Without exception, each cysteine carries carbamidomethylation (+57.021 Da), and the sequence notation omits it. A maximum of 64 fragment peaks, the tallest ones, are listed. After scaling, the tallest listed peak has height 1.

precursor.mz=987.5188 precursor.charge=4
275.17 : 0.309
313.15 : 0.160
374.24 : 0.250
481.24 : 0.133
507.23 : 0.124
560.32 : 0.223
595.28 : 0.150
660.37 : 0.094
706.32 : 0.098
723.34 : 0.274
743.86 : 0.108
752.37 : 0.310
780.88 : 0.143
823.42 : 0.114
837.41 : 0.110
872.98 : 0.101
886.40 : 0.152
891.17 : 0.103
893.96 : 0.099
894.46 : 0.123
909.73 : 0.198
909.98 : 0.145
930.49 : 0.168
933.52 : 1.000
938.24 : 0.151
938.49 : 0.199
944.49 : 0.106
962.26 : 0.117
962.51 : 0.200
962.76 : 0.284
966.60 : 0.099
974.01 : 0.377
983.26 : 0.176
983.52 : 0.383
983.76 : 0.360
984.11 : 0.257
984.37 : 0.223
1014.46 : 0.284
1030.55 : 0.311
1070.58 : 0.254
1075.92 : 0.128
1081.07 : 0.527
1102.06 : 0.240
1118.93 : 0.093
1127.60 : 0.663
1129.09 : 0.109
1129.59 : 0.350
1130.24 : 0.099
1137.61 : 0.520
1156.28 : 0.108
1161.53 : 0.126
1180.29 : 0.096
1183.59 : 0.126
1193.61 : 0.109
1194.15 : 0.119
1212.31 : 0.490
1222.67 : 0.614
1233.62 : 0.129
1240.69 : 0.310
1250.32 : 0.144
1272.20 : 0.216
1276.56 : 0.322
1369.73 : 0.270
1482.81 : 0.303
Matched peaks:
275.17: y2
313.15: b3
374.24: y3
481.24: b5
560.32: y4
595.28: b6
706.32: b7-NH3
723.34: b7
743.86: b13-NH3^2
752.37: b13^2
780.88: b14^2
837.41: b15^2
872.98: y14^2
891.17: y23^3
893.96: b16^2
894.46: b16^2 isotope
930.49: y15^2
933.52: y7
944.49: b17^2
962.26: y33^4
962.51: y33^4 isotope
962.76: y33^4 2nd isotope
974.01: y16^2
983.26: precursor-NH3^4
983.52: precursor-NH3^4 isotope
983.76: precursor-NH3^4 2nd isotope
1014.46: b9
1030.55: y17^2
1070.58: y8
1081.07: y18^2
1102.06: b20^2
1127.60: y9
1137.61: y19^2
1156.28: y29^3
1161.53: b10
1183.59: b21^2
1194.15: y20^2
1212.31: y31^3
1222.67: y21^2
1240.69: y10
1250.32: y32^3
1272.20: y22^2
1276.56: b11
1369.73: y11
1482.81: y12
Call: TPNPANQYQFDKVGILTLSDYVLELGHPYLWVQK (0.98)
Formula: C185H276N44O52; Calculated monoisotopic mass: 3946.0305 Da; Explained intensity: 80%; Bonds covered: 28 of 33; Taxon: Homo sapiens; Observed mass: 3946.046 Da

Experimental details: Origin (species): Homo sapiens. Sample conditions: strain: HEK293T; material: cells; treatment: MAGED2 R446C bait; genotype: MAGED2 R446C. Proteins were proteolysed with trypsin. Precursors were fragmented using HCD.